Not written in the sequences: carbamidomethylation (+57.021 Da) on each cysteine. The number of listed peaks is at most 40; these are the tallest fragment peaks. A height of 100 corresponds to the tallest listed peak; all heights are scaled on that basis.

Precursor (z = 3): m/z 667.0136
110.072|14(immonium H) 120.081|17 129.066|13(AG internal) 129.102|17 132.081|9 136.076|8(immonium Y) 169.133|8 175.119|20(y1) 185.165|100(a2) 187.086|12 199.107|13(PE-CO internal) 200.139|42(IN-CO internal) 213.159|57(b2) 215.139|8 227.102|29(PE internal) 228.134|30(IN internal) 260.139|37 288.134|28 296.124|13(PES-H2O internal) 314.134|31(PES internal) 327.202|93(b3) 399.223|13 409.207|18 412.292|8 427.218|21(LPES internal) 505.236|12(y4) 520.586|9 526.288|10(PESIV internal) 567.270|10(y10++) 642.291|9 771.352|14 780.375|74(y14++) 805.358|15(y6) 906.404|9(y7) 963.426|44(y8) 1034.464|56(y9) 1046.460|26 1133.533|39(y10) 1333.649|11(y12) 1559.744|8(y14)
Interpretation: VINLPESIVAGTHYSQDR
Conf.: 0.99
Calculated monoisotopic mass: 1998.0171 Da
Mass error: +1.0 ppm
Bond coverage: 11 of 17
Species: Homo sapiens
Precursor neutral mass: 1998.019 Da
Residues the ladder does not order: V1-I2, P5-E6, S7-I8, H13-Y14, S15-D17

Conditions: Organism of origin: Homo sapiens. Sample conditions: material: ejaculated spermatozoa. The peptides come from proteins digested with trypsin. Method used for fragmentation: HCD.